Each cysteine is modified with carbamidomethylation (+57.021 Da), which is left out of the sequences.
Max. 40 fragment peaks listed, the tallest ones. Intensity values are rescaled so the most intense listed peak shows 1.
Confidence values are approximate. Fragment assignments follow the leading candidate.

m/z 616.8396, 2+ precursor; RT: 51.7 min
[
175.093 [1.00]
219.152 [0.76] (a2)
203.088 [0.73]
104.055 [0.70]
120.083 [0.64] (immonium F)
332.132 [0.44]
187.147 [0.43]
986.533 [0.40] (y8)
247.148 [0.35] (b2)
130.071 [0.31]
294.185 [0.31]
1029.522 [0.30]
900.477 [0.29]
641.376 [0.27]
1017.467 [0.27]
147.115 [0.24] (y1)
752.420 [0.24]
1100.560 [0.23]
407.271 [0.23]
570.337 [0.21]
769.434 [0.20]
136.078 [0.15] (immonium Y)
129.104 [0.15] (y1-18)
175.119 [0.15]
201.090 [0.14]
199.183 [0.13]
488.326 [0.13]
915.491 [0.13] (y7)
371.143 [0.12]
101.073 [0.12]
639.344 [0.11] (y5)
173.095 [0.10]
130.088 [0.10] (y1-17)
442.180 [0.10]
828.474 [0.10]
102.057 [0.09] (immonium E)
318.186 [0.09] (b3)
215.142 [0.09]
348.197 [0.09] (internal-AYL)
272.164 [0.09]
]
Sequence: FVAYLTEVYK [0.99]
Monoisotopic mass: 1231.6489 Da; Mass error: +12.8 ppm; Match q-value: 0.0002; From protein: Threonine--tRNA ligase (thrS, A0A2R7ZZW9); Position in protein: 528-537; Species: Carnobacterium divergens; Neutral mass: 1231.665 Da; Order not shown by the fragments: F1-V2, Y4-L5, T6-Y9
Another precursor seems to contribute: MAEMQAYLFK [z=2] - b2 203.088, y2 294.185, b3 332.132, y3 407.271, y4 570.337, y5 641.376, y6 769.434, y7 900.477, y8 1029.522, y9 1100.560

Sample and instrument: Sample details: material: bacterial cells; medium: meat simulation medium; time: exponential growth phase. The protein sample was treated with trypsin for digestion. MS2 spectra: HCD, acquired on Q Exactive HF-X.